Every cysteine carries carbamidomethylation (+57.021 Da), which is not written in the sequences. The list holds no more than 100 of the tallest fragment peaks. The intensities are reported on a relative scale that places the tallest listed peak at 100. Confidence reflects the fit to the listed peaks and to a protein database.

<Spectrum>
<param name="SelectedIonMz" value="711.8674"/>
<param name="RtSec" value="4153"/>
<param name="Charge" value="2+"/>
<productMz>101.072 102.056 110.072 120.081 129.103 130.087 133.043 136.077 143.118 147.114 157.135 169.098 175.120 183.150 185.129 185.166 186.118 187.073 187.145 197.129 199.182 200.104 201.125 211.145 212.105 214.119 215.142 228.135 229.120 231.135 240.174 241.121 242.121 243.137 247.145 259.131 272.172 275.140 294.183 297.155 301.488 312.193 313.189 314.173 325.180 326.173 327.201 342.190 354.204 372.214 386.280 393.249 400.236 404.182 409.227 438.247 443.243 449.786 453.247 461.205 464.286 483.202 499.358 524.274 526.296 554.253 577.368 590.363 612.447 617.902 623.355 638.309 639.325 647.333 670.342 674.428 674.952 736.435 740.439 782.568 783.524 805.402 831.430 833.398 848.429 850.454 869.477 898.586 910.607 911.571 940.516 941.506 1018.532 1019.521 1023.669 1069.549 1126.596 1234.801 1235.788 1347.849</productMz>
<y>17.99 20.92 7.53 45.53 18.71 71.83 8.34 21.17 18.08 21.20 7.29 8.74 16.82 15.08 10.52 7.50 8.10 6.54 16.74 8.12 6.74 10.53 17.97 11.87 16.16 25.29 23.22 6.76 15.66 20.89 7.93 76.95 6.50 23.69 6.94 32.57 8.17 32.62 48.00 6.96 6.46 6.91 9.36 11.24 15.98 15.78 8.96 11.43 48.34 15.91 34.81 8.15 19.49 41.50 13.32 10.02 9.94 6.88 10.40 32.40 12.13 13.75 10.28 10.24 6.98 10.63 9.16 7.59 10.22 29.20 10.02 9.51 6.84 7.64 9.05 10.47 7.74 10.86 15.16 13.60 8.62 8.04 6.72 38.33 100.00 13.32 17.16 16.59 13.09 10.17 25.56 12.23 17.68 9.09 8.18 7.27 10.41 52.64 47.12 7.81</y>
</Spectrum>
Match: (pyro)-QELEAEYLAVFK
Probability correct: 0.99
Other contenders: -
Chemical formula: C67H99N13O21 | Calculated monoisotopic mass: 1421.7078 Da | Error: +8.7 ppm | Share of listed intensity explained: 24% | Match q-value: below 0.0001 | Protein match: Sorting nexin-5 (SNX5, Q9Y5X3)
Peak labels:
ion	m/z
y(1)-NH3	130.087
y(2)	294.183
immonium F	120.081
y(8)	940.516
y(1)	147.114
immonium Y	136.077
immonium E	102.056
y(1)-H2O	129.103
immonium Q	101.072
y(7)	869.477
a(3)	326.173
y(6)	740.439
b(4)	483.202
y(4)	464.286
internal LEA	314.173
b(5)	554.253
y(5)	577.368
y(3)	393.249
y(11)-H2O++	647.333
y(9)	1069.549

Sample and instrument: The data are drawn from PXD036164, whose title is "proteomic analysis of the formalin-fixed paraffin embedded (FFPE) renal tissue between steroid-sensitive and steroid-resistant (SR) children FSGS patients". Organism(s): Homo sapiens. Sample conditions: material: kidney biopsy, formalin-fixed paraffin-embedded; clinical group: focal segmental glomerulosclerosis (children). Proteolysis: trypsin. How were the spectra acquired? On Q Exactive HF, using HCD.